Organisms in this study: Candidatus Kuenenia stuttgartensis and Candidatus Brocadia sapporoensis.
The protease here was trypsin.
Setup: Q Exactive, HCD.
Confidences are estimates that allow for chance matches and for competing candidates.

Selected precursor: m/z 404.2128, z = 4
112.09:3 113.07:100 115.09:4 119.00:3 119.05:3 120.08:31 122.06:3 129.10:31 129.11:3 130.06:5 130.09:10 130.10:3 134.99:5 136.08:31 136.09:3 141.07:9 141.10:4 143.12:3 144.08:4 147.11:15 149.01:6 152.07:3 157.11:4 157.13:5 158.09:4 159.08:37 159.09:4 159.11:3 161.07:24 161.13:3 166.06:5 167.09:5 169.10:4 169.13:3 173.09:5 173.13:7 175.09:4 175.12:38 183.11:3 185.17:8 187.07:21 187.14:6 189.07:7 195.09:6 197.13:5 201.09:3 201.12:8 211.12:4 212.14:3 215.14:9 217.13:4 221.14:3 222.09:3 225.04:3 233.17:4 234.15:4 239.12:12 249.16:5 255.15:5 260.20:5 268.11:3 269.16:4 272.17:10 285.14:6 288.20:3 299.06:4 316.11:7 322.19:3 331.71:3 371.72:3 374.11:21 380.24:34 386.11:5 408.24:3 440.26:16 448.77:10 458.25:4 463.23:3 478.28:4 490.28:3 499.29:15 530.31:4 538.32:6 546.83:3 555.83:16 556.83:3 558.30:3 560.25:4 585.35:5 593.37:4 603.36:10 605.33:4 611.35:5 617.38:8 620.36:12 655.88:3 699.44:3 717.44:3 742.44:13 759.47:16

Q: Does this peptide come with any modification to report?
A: Nope.

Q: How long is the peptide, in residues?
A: Peptide length = 14 residues.

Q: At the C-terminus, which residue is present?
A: The residue is arginine (R).

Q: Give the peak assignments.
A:
imm R-NH3 112.09
imm F 120.08
y1-H2O 157.11
y1-NH3 158.09
a2 161.07
y1 175.12
b2 189.07
internal DAE 316.11
y5++ 331.71
y6-NH3++ 371.72
y6++ 380.24
y7++ 448.77
y3 478.28
y8-H2O++ 490.28
y8++ 499.29
y9-H2O++ 546.83
y9++ 555.83
internal PAIFR 585.35
y10-H2O++ 611.35
y10++ 620.36
y11++ 655.88
y6-NH3 742.44
y6 759.47

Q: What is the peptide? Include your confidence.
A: GMDAELTHPAIFRR
Match probability: 0.99

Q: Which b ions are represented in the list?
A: b2.

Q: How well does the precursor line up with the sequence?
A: The deviation from the calculated m/z of 404.2109 is +4.8 ppm.

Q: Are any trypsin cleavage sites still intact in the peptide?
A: missed=1; after R13.

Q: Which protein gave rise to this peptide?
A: Putative PQQ biosynthesis protein C (pqqC, Q1PYI1, Kuenenia stuttgartiensis), residues 91 to 104.